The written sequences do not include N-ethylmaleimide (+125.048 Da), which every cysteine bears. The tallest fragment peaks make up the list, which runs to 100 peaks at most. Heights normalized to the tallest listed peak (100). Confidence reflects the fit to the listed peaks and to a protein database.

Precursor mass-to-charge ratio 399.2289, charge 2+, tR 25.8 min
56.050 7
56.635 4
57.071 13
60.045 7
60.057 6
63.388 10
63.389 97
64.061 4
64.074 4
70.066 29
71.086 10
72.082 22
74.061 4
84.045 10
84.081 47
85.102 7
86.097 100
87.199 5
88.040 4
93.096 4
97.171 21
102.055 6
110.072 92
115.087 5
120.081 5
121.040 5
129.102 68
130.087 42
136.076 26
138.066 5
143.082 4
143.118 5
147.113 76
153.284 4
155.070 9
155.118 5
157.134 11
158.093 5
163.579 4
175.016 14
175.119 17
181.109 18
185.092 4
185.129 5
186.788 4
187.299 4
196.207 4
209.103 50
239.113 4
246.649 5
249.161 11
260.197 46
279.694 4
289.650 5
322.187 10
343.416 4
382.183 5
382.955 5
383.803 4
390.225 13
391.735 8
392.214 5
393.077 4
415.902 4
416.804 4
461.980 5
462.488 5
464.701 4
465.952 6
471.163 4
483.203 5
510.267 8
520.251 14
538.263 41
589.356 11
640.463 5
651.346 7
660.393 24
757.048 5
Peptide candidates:
* HAISEIK - 98%
Modifications: none
Monoisotopic mass: 796.4443 Da
Precursor error: -1.3 ppm
Explained intensity: 59%
Protein: Lethal (2) k05819, isoform A (l(2)k05819, Q9VQZ1)
Position in protein: 123-129
Measured neutral mass: 796.443 Da
Stretches of unproven order: S4-E5
Ion assignments:
| m/z | ion |
|---|---|
| 147.113 | y1 |
| 260.197 | y2 |
| 589.356 | y5 |
| 660.393 | y6 |
| 209.103 | b2 |
| 322.187 | b3 |
| 538.263 | b5 |
| 651.346 | b6 |
| 129.102 | y1-H2O |
| 130.087 | y1-NH3 |
| 520.251 | b5-H2O |
| 181.109 | a2 |
| 510.267 | a5 |
| 390.225 | precursor-H2O++ |
| 157.134 | internal AI-CO |
| 185.129 | internal AI |
| 60.045 | immonium S |
| 84.045 | immonium E-H2O |
| 84.081 | immonium K-NH3 |
| 86.097 | immonium L/I |
| 102.055 | immonium E |
| 110.072 | immonium H |

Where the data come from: Sample organism: Drosophila melanogaster. For digestion, trypsin was used. Instrument: Q Exactive Plus (fragmentation by HCD).